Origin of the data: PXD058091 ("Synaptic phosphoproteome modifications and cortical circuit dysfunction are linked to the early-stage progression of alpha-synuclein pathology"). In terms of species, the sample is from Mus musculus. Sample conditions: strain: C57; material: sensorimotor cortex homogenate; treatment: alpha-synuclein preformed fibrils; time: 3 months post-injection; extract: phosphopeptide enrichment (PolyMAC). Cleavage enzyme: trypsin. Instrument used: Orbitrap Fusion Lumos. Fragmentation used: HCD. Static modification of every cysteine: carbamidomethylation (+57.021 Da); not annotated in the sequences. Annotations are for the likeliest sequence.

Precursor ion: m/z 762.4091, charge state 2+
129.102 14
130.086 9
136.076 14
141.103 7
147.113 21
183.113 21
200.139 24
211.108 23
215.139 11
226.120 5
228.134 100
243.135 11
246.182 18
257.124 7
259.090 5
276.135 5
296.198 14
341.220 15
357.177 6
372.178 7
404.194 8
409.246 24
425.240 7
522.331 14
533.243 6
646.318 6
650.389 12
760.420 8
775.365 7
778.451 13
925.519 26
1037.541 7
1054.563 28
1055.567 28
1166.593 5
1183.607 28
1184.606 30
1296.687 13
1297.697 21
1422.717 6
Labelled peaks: y(1) +K (147.113), y(2) +V (246.182), y(3) +Y (409.246), y(4) +L (522.331), y(5) +Q (650.389), y(6) +Q (778.451), y(7) +F (925.519), y(8) +E (1054.563), y(9) +E (1183.607), y(10) +L (1296.687), b(2) +LN (228.134), b(3) +L (341.220), y(1)-H2O (129.102), y(1)-NH3 (130.086), y(8)-NH3 (1037.541), b(2)-NH3 (211.108), a(2) (200.139), internal LE-CO (215.139), internal LE (243.135), internal QQ (257.124), internal FQ (276.135), internal NLE (357.177), internal LEE (372.178), internal FQQ (404.194), imm. Y (136.076), y(8) isotope (1055.567), y(9) isotope (1184.606)
First choice: LNLEEFQQLYVK (99%)
Modified residues: none
Molecular formula: C71H110N16O21
Backbone bonds with an ion: 10 of 11
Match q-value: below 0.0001
Species: Mus musculus
Neutral mass: 1522.804 Da
Order not fixed by the main ion series: L1-N2